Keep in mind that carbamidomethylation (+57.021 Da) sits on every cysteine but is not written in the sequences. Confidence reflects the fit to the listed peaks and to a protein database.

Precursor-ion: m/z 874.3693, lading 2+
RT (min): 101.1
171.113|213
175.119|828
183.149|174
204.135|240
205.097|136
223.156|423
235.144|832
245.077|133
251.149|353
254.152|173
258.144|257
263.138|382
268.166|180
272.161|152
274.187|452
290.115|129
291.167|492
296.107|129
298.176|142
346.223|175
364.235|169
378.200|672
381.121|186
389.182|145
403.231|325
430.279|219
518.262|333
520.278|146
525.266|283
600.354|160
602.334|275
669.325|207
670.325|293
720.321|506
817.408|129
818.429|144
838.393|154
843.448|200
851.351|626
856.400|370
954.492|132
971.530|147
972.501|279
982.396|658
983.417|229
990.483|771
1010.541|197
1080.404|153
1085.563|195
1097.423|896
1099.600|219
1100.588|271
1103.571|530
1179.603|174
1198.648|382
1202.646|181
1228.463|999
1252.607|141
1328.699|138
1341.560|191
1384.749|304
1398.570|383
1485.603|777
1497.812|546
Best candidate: VYSGLMDMMSDDEVR, probability 0.99
Modifications: none
Explained intensity: 45%
Protein: Peptidase M48, Ste24p (yggG, Q1LJF4)
Protein's organism: Cupriavidus metallidurans
Stretches of unproven order: V1-Y2, S10-D11
Labelled peaks: [(175.12, "y(1) +R"), (274.19, "y(2) +V"), (403.23, "y(3) +E"), (518.26, "y(4) +D"), (720.32, "y(6) +SD"), (851.35, "y(7) +M"), (982.40, "y(8) +M"), (1097.42, "y(9) +D"), (1228.46, "y(10) +M"), (1341.56, "y(11) +L"), (1398.57, "y(12) +G"), (1485.60, "y(13) +S"), (263.14, "b(2) +VY"), (520.28, "b(5) +SGL"), (1080.40, "y(9)-17"), (389.18, "b(4)-18"), (235.14, "a(2)"), (171.11, "internal GL"), (245.08, "internal DE"), (258.14, "internal SGL")]

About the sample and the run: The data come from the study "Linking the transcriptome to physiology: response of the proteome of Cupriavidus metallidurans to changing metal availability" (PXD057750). Organism: Cupriavidus metallidurans CH34. Recorded for this sample: medium: Tris-buffered mineral salt medium with sodium gluconate. Proteins were cut into peptides with trypsin. Tandem mass spectra were obtained on Orbitrap Exploris 480 by means of HCD fragmentation.